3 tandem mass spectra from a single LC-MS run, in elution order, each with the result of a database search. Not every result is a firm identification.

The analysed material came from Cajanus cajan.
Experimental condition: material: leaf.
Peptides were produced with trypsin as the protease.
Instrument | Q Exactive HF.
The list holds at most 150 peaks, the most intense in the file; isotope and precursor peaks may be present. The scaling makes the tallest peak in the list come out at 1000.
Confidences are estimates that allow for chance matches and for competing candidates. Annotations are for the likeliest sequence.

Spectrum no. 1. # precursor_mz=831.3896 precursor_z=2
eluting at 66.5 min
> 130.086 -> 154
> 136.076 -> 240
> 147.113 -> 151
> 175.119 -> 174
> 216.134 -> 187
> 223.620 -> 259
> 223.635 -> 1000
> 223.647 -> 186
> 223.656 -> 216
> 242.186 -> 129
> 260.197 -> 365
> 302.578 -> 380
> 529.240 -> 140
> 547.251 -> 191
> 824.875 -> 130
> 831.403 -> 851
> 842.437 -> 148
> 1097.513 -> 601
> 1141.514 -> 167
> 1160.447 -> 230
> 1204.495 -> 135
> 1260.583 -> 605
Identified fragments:
y1-NH3: 130.086
immonium Y: 136.076
y1: 147.113
int SK: 216.134
y2-H2O: 242.186
y2: 260.197
b5-H2O: 547.251
y9: 1097.513
b10: 1160.447
y10: 1260.583
Peptide call: EGSKYGMDEYLEIK
Match probability: 0.90
Other candidates: none close
PTMs: none
Formula: C73H112N16O26S
Share of listed intensity explained: 43%
Order not shown by the fragments: E1-K4, G6-Y10, L11-E12

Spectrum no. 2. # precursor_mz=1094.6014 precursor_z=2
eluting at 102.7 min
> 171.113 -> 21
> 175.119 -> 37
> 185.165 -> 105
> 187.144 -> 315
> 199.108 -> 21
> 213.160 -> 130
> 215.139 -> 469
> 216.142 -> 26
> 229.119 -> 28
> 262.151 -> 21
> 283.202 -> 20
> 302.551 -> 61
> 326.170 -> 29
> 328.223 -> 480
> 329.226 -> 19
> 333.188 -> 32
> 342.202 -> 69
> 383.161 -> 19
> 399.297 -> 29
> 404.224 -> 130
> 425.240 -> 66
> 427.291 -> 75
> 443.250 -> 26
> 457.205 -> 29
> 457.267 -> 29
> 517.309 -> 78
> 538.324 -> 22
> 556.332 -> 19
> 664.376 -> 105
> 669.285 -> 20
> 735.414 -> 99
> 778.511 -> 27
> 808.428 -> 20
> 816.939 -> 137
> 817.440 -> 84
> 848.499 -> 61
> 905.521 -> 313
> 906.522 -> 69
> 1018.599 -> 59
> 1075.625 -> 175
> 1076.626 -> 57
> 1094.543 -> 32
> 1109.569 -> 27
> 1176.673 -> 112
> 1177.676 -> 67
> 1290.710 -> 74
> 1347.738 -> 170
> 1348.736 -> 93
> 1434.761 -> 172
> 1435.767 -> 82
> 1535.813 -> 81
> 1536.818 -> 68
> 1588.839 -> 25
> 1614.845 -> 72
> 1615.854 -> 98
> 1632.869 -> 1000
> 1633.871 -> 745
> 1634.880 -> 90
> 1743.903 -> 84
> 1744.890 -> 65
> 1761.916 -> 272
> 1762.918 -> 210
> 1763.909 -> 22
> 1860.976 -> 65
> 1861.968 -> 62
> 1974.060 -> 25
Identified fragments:
int GI: 171.113
y1: 175.119
int LV-CO: 185.165
a2: 187.144
int PT: 199.108
int LV: 213.160
b2: 215.139
b2 isotope: 216.142
int VE: 229.119
y2: 262.151
int VEP: 326.170
b3: 328.223
b3 isotope: 329.226
y3: 333.188
int LVE: 342.202
a4: 399.297
y4: 404.224
b4: 427.291
int PTSGN: 457.205
y5: 517.309
b5: 556.332
y6: 664.376
y7: 735.414
y17-NH3²⁺: 808.428
y17²⁺: 816.939
y17²⁺ isotope: 817.440
y8: 848.499
y9: 905.521
y9 isotope: 906.522
y10: 1018.599
y11: 1075.625
y11 isotope: 1076.626
y12: 1176.673
y12 isotope: 1177.676
y13: 1290.710
y14: 1347.738
y14 isotope: 1348.736
y15: 1434.761
y15 isotope: 1435.767
y16: 1535.813
y16 isotope: 1536.818
y17-H2O: 1614.845
y17-NH3: 1615.854
y17: 1632.869
y17 isotope: 1633.871
y17 2nd isotope: 1634.880
y18-H2O: 1743.903
y18: 1761.916
y18 isotope: 1762.918
y18 2nd isotope: 1763.909
y19: 1860.976
y19 isotope: 1861.968
y20: 1974.060
Peptide call: TILVEPTSGNTGIGLAFIAASR
Match probability: 0.99
Other candidates: none close
PTMs: none
Formula: C97H162N26O31
Share of listed intensity explained: 94%
Order not shown by the fragments: T1-I2

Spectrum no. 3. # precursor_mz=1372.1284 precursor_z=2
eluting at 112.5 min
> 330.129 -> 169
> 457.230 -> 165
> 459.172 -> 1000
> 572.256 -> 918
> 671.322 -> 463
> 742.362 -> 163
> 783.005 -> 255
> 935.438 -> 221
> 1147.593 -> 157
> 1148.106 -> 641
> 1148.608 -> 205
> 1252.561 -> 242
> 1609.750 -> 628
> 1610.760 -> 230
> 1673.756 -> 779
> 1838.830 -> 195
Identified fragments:
b3: 330.129
int DVEL: 457.230
b4: 459.172
b5: 572.256
b6: 671.322
b7: 742.362
y7-CH4SO: 935.438
y10-CH4SO: 1252.561
y13-CH4SO: 1609.750
y13-CH4SO isotope: 1610.760
y13: 1673.756
y15-CH4SO: 1838.830
Peptide call: DDVELVAVNDPFITTDYM(+15.99)TYMFK
Match probability: 0.50
Other candidates: DDVELVAVNDPFITTDYMTYM(+15.99)FK (0.40)